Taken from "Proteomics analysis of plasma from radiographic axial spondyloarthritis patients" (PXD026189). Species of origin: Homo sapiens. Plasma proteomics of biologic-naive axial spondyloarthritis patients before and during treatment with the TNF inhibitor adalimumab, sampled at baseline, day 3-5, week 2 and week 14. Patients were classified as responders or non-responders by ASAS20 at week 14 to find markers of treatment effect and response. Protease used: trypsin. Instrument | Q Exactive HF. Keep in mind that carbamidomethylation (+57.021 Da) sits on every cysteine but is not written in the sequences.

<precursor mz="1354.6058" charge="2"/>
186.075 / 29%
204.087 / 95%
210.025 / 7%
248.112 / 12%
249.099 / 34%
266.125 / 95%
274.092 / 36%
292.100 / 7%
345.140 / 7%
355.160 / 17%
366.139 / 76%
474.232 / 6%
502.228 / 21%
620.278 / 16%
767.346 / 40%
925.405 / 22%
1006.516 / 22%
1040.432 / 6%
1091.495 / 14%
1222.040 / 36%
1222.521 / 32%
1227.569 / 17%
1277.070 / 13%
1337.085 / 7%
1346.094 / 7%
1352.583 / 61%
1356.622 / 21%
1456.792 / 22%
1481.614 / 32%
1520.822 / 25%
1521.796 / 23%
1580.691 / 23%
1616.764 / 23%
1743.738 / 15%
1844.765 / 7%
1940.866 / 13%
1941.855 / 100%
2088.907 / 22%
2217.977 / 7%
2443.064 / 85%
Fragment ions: [(1352.583, "y11+"), (1481.614, "y12+"), (1580.691, "y13+"), (1743.738, "y14+"), (1844.765, "y15+"), (1941.855, "y16+"), (2088.907, "y17+"), (2217.977, "y18+"), (2443.064, "y20+"), (1222.040, "y20++"), (266.125, "b2+"), (620.278, "b5+"), (767.346, "b6+"), (1227.569, "b10+"), (1356.622, "b11+"), (1277.070, "y21-H2O++"), (248.112, "b2-H2O+"), (249.099, "b2-NH3+"), (1346.094, "precursor-NH3++"), (355.160, "int PQE"), (502.228, "int PQEF")]
First choice: HQPQEFPTYVEPTN(deam)DEICEAFR
Confidence in the match: doubtful
Lower-ranked matches: -
Neutral mass: 2707.197 Da